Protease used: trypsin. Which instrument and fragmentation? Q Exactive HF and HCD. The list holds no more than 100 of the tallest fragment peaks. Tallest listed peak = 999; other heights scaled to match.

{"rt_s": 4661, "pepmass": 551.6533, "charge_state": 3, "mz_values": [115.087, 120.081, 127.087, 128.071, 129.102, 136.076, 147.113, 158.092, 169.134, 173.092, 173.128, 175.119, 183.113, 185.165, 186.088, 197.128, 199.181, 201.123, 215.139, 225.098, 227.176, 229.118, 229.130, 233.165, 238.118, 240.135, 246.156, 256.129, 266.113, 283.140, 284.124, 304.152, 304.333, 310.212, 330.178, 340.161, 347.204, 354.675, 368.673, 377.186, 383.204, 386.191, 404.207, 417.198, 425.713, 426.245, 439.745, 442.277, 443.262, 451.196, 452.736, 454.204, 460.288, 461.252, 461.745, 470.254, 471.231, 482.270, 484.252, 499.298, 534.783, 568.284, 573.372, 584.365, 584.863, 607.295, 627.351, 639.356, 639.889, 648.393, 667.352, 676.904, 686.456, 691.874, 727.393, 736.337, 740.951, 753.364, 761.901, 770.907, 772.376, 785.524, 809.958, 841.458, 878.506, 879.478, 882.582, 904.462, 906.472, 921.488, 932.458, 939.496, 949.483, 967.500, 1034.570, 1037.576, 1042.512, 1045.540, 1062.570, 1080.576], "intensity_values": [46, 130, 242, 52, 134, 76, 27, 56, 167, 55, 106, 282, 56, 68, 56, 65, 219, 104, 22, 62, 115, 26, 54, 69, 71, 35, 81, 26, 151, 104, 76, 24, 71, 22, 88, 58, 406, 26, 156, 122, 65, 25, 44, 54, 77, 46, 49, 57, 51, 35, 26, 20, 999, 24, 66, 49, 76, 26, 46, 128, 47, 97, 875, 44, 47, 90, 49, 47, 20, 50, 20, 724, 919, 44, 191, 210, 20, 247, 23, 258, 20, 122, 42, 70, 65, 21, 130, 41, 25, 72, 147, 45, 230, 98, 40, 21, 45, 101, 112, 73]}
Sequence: EQGK(carb)REPVLILTAR (0.70); or (carb)-EQGKREPVLILTAR (0.20)
The doubt is over which residue is modified.
Observed mass: 1651.938 Da
Explained peaks (best match):
y1-NH3: 158.09
internal PV-CO: 169.13
internal TA: 173.09
y1: 175.12
internal QG: 186.09
internal PV: 197.13
internal LI-CO: 199.18
internal LT: 215.14
internal LI: 227.18
y2-NH3: 229.13
y2: 246.16
internal PVL: 310.21
y3-NH3: 330.18
y3: 347.20
b6-H2O++: 377.19
internal REP: 383.20
b6++: 386.19
b7-H2O++: 425.71
y4-H2O: 442.28
y4-NH3: 443.26
y4: 460.29
internal REPV: 482.27
b8++: 484.25
y5: 573.37
y10++: 584.37
y10++ isotope: 584.86
y6: 686.46
b6-H2O: 753.36
y7: 785.52
y8: 882.58
a8: 939.50
b8-H2O: 949.48
b8: 967.50
b9-H2O: 1062.57
b9: 1080.58